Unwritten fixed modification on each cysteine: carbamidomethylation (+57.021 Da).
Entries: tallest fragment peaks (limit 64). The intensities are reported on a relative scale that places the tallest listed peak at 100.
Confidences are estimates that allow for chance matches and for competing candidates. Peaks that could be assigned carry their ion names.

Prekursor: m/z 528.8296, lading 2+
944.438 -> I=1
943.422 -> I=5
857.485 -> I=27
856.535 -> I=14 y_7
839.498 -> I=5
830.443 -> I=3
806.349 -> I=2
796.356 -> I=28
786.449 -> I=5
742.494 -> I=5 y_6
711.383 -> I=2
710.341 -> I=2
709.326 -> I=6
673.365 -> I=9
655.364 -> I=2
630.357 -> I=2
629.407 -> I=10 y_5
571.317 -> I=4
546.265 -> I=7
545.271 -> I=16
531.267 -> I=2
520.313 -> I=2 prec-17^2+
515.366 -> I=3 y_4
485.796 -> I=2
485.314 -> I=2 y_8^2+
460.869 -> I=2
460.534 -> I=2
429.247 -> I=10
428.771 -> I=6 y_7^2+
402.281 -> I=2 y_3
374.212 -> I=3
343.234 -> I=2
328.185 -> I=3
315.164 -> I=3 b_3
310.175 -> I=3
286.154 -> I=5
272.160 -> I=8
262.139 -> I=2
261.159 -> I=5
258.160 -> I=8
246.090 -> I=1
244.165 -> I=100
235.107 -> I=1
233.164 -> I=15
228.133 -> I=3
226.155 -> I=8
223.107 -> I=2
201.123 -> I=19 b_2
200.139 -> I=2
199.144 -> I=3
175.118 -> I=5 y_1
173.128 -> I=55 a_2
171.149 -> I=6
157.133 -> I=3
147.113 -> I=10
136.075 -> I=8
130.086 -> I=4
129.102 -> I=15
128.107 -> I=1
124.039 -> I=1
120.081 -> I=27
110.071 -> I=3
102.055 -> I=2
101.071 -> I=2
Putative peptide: SLNLNIVKR
Probability: 0.99
Chemical formula: C46H85N15O13
Calculated mass: 1055.6451 Da
Mass error: -0.5 ppm
Explained intensity: 24%
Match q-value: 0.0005
Residues the ladder does not order: V7-K8
Looks chimeric with: SIAIKPWDK, charge 2, m/z 529.30; its peaks: y_1 147.113, y_2 262.139, b_3 272.160, y_4 545.271, y_5 673.365, y_6 786.449, y_7 857.485

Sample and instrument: Proteins were proteolysed with trypsin. Instrument = Orbitrap Exploris 480; fragmentation = HCD.